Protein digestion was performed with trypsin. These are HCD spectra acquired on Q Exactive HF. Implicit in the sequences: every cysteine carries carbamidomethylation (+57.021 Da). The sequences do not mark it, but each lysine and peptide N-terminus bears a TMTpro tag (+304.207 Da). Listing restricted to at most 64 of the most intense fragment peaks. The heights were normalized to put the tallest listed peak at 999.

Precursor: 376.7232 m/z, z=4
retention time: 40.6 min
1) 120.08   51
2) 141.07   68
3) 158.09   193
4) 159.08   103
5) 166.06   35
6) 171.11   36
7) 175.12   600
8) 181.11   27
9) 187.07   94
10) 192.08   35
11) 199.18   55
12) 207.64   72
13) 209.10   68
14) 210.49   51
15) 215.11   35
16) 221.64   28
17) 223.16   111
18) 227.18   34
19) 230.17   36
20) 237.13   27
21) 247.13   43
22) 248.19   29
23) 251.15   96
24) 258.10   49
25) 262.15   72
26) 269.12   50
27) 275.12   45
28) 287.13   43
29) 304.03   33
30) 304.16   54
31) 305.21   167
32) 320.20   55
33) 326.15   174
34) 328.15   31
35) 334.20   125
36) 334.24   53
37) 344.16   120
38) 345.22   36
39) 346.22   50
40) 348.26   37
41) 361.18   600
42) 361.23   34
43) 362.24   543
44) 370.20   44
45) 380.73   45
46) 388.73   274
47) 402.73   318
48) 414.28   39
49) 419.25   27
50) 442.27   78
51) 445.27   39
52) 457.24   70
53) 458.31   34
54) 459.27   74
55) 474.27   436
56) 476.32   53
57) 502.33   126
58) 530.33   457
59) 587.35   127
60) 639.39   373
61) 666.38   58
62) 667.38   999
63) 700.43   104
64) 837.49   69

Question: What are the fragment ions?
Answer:
| m/z | ion |
|---|---|
| 158.09 | y1-NH3 |
| 159.08 | internal GE-CO |
| 171.11 | internal LG |
| 175.12 | y1 |
| 181.11 | internal AH-CO |
| 187.07 | internal GE |
| 199.18 | internal LL-CO |
| 209.10 | internal AH |
| 223.16 | internal HL-CO |
| 227.18 | internal LL |
| 247.13 | internal HH-CO |
| 251.15 | internal HL |
| 262.15 | y9⁴⁺ |
| 275.12 | internal HH |
| 287.13 | y2-NH3 |
| 304.16 | y2 |
| 305.21 | tag ion |
| 334.20 | b4²⁺ |
| 334.24 | a1 |
| 344.16 | y3-NH3 |
| 361.18 | y3 |
| 362.24 | b1 |
| 402.73 | b5²⁺ |
| 419.25 | y7²⁺ |
| 457.24 | y4-NH3 |
| 459.27 | b6²⁺ |
| 474.27 | y4 |
| 502.33 | a3 |
| 530.33 | b3 |
| 587.35 | y5 |
| 639.39 | a4 |
| 667.38 | b4 |
| 700.43 | y6 |
| 837.49 | y7 |

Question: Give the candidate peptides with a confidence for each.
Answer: GPAHHLLLGER [secure, 99%]